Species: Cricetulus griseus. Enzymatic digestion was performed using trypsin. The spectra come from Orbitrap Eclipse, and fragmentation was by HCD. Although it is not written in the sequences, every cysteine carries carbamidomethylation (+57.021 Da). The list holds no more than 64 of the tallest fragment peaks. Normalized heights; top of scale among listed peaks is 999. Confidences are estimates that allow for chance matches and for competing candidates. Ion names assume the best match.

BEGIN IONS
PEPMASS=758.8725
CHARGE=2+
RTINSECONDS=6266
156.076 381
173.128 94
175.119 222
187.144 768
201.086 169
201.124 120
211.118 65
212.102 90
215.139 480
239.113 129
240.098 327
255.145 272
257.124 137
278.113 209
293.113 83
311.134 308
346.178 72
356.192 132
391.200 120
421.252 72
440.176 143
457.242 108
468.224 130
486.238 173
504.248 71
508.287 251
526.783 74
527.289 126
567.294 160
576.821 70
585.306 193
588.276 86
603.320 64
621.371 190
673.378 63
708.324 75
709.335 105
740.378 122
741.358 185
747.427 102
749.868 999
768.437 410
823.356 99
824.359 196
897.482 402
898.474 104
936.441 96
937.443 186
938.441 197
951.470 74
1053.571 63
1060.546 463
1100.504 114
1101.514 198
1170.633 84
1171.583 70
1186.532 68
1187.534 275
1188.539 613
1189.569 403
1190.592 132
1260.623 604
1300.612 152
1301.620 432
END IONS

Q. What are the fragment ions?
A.
- y1+, 175.119
- y3+, 421.252
- y4+, 508.287
- y5+, 621.371
- y6+, 768.437
- y7+, 897.482
- y8+, 1060.546
- y10+, 1260.623
- b2+, 257.124
- y9-H2O+, 1171.583
- b2-H2O+, 239.113
- b2-NH3+, 240.098
- b3-NH3+, 311.134
- b4-NH3+, 440.176
- prec-H2O++, 749.868

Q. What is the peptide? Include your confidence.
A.
  QQAEYEFLSFVR (almost certain)

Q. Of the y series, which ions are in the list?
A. y1, y3, y4, y5, y6, y7, y8 and y10.

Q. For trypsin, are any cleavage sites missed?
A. No missed sites.

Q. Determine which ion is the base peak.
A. Assignment for m/z 749.868: prec-H2O++, i.e. the whole peptide after loss of water.